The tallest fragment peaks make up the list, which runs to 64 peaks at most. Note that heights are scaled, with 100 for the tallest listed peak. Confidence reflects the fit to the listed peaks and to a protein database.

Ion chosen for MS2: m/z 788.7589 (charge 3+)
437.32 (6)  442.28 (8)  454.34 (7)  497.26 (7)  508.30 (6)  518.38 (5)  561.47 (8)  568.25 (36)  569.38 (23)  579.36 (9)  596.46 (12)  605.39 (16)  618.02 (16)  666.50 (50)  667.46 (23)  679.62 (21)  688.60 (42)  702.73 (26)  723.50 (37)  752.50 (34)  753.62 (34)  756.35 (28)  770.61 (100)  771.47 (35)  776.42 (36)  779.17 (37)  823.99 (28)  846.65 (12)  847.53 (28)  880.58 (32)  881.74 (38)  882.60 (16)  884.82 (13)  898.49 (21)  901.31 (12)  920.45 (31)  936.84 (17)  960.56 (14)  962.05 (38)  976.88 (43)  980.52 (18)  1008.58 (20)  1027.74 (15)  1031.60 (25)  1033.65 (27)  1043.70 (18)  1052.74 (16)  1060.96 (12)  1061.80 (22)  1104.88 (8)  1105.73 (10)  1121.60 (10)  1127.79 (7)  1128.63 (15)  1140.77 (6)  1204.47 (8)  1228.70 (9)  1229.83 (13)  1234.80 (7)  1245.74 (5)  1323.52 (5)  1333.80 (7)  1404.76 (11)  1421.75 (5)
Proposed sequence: NPSILASENGK(+8)DVAIEIYSLSK(+8)
Conf.: 0.99
Next best: -
Mods: a heavy SILAC label on K11 and a heavy SILAC label on K22 | Source protein: Aminotransferase (NWMN_2460, A0A0H3KF73) | Location: 212-233 | Taxon: Staphylococcus aureus | Observed mass: 2363.255 Da | Order not fixed by the main ion series: N1-S3, N9-K11, S19-S21
Interpreted peaks:
442.28	y4
497.26	a5
508.30	b5-NH3
518.38	y14³⁺
561.47	y15³⁺
579.36	b6-NH3
596.46	b6
605.39	y5
618.02	b12²⁺
702.73	b14²⁺
823.99	b16²⁺
847.53	y7
880.58	b17²⁺
884.82	y16²⁺
898.49	a9
920.45	y17²⁺
960.56	y8
962.05	b18²⁺
976.88	y18²⁺
1031.60	y9
1033.65	y19²⁺
1105.73	b21²⁺
1228.70	y11-NH3
1234.80	b12
1245.74	y11
1333.80	b13
1404.76	b14
1421.75	y13-NH3

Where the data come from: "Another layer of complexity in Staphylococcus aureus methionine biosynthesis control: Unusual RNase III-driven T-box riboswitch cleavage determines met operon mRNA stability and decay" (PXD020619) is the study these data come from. This sample is of Staphylococcus aureus subsp. aureus str. Newman origin. The proteins were cleaved with trypsin. MS2 resolution: low (0.5 m/z tolerance).